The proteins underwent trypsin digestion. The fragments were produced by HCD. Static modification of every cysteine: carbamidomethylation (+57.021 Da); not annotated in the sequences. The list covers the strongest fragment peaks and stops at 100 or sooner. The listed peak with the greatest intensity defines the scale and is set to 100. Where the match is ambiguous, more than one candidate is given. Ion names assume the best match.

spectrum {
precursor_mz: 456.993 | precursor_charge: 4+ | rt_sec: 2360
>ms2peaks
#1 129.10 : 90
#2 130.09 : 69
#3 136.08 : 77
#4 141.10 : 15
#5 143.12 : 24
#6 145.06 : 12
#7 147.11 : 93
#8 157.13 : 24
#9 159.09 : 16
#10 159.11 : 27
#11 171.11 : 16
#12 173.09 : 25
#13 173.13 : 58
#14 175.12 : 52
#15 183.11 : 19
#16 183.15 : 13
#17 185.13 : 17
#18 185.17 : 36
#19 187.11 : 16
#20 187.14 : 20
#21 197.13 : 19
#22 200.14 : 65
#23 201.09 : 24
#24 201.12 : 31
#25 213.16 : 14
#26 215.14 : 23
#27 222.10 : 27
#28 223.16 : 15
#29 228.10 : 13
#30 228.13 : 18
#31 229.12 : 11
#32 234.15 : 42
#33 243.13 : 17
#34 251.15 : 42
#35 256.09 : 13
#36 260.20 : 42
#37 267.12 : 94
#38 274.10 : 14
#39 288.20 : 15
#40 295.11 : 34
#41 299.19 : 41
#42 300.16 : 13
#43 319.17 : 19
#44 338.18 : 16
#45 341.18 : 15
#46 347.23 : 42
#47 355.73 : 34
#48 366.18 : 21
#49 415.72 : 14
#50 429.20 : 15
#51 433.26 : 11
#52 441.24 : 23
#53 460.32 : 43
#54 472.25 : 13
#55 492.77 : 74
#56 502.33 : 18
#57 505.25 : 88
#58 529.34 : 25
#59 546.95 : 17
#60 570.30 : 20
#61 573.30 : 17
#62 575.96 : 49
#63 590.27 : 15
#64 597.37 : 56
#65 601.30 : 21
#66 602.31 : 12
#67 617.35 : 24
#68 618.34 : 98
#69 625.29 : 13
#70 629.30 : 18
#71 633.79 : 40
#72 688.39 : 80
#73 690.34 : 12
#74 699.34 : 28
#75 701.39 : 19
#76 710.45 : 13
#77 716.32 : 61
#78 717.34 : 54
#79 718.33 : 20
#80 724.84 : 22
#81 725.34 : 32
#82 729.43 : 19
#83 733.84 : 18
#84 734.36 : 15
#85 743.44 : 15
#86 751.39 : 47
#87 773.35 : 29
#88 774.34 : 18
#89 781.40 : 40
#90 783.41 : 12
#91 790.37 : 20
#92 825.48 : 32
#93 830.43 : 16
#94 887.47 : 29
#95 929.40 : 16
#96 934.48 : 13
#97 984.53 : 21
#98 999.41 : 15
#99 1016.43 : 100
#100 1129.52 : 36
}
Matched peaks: 129.10: y1-H2O, 130.09: y1-NH3, 147.11: y1, 159.11: a2, 187.11: b2, 260.20: y2, 299.19: y5++, 347.23: y3, 355.73: y6++, 460.32: y4, 546.95: y14+++, 575.96: y15+++, 597.37: y5, 710.45: y6, 825.48: y7
Call: VSIRDEDGQDIHLSLK, probability 99%
Mods: none; Monoisotopic mass: 1823.9377 Da; Intensity explained: 22%; Backbone bonds with an ion: 9 of 15; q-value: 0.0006; Precursor neutral mass: 1823.943 Da; Stretches of unproven order: I3-Q9